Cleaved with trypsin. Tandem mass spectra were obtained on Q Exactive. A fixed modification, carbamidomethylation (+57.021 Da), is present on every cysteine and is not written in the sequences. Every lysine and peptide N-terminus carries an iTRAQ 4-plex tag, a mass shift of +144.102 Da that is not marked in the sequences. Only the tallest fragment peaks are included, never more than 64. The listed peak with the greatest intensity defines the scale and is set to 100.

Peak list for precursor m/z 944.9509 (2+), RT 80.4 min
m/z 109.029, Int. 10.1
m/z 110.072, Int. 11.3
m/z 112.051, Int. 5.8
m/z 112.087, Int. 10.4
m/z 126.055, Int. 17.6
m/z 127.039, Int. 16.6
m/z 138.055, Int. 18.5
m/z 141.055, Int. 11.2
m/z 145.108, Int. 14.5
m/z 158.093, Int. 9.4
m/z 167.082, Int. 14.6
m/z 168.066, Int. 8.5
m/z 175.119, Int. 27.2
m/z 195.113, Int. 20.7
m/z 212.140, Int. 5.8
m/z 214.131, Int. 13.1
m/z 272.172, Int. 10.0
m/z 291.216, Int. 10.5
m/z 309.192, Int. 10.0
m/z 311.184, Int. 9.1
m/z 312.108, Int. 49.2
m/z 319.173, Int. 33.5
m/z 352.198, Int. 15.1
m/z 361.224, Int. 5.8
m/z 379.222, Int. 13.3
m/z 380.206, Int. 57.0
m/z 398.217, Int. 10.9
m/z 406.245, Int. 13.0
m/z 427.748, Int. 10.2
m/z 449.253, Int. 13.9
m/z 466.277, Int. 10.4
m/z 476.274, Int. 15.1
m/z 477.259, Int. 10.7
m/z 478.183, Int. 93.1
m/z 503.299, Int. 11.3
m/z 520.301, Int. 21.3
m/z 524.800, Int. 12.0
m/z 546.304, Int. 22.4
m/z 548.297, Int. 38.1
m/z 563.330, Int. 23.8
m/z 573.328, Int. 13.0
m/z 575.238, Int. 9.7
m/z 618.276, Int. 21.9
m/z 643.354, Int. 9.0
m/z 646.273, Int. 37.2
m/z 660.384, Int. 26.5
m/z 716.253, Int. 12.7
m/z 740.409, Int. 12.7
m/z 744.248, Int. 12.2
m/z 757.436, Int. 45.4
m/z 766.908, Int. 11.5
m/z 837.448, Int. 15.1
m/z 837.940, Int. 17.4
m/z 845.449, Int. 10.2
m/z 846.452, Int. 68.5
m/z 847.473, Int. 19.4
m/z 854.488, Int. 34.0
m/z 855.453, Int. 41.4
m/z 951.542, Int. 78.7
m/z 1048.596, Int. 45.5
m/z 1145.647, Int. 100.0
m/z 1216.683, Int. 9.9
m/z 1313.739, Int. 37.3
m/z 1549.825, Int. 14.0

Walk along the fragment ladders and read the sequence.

The precursor's neutral mass is 1887.887 Da, given m/z 944.9509 and charge 2+.

y series from the C-terminal end, starting value H2O + H+ (19.018):
y1 175.119: +156.101 = R
y2 272.172: +97.053 = P
y4 466.277: +194.105 = possibly P + P
y5 563.330: +97.053 = P
y6 660.384: +97.054 = P
y7 757.436: +97.052 = P
y8 854.488: +97.052 = P
y9 951.542: +97.054 = P
y10 1048.596: +97.054 = P
y11 1145.647: +97.051 = P
y12 1216.683: +71.036 = A
y13 1313.739: +97.056 = P
The whole peptide (MH+) lies 575.16 above the last y ion, matching an open gap

We read the b series from the N-terminus, starting from a proton (1.007):
b1 312.108: +311.101 = S(+79.97) with the terminal +144.10
b(n) 744.248: +432.140 = an open gap

b 312.108 plus y 1313.739 differs from the neutral mass plus two protons by 264.05 = an open gap

Result: S[Phospho]<gap 264.05>PAPPPPPPP<gap 194.105>PR, incomplete where a mass is shown.

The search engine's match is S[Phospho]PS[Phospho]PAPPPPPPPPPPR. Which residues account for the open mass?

- PS[Phospho]: calculated 264.051, observed 264.05
- PP: calculated 194.106, observed 194.105
The peptide's calculated mass is 1887.881 Da.

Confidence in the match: 0.99
Assigned peaks:
* 112.087 = R-NH3 immonium
* 145.108 = cleaved tag
* 158.093 = y1-NH3
* 175.119 = y1
* 195.113 = PP internal
* 272.172 = y2
* 311.184 = b2-H3PO4
* 312.108 = b1
* 352.198 = y3-NH3
* 427.748 = y8²⁺
* 449.253 = y4-NH3
* 466.277 = y4
* 476.274 = y9²⁺
* 478.183 = b3-H3PO4
* 524.800 = y10²⁺
* 546.304 = y5-NH3
* 563.330 = y5
* 573.328 = y11²⁺
* 575.238 = b4-H3PO4
* 643.354 = y6-NH3
* 646.273 = b5-H3PO4
* 660.384 = y6
* 716.253 = a5
* 740.409 = y7-NH3
* 744.248 = b5
* 757.436 = y7
* 854.488 = y8
* 951.542 = y9
* 1048.596 = y10
* 1145.647 = y11
* 1216.683 = y12
* 1313.739 = y13